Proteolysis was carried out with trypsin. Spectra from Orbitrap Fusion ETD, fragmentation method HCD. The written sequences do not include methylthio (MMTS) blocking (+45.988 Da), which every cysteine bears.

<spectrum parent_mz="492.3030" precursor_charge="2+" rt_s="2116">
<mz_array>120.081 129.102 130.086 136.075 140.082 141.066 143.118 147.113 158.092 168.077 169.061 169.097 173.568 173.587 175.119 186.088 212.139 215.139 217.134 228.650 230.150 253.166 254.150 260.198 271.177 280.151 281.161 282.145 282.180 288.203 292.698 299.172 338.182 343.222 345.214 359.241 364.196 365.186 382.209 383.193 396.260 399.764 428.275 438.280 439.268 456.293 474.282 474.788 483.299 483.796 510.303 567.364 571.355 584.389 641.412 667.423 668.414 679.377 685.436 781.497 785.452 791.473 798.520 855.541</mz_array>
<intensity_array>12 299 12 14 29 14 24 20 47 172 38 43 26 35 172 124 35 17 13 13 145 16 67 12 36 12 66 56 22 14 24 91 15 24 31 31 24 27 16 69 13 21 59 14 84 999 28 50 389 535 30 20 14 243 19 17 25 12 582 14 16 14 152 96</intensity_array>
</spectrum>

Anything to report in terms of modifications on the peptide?
No reportable modification.

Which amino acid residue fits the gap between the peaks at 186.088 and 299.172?
Delta = 113.084; match: leucine or isoleucine (L/I) (residue mass 113.084).

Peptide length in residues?
It contains 9 residues.

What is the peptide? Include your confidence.
#1 QGITKPAIR [confident]

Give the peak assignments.
a2 158.09; b2-H2O 168.08; b2-NH3 169.06; internal PA 169.10; y1 175.12; b2 186.09; internal TK-H2O 212.14; internal IT 215.14; y4^2+ 228.65; internal TK 230.15; a3 271.18; b3-H2O 281.16; b3-NH3 282.15; internal PAI 282.18; y2 288.20; y5^2+ 292.70; b3 299.17; y6^2+ 343.22; y3 359.24; b4-H2O 382.21; b4-NH3 383.19; y7^2+ 399.76; y8^2+ 428.28; y4-H2O 438.28; y4-NH3 439.27; y4 456.29; precursor-H2O^2+ 483.30; precursor-NH3^2+ 483.80; b5-H2O 510.30; y5-NH3 567.36; y5 584.39; y6-H2O 667.42; y6-NH3 668.41; b7-NH3 679.38; y6 685.44; y7-NH3 781.50; b8-H2O 791.47; y7 798.52; y8 855.54

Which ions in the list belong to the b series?
b2 and b3.

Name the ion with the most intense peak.
What appears at m/z 456.293 is y4, namely the last 4 residues (PAIR), charge 1+.

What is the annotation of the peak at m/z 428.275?
Ion y8^2+ is the peak at m/z 428.275: the last 8 residues (GITKPAIR), charge 2+.

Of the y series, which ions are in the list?
y1, y2, y3, y4, y5, y6, y7 and y8.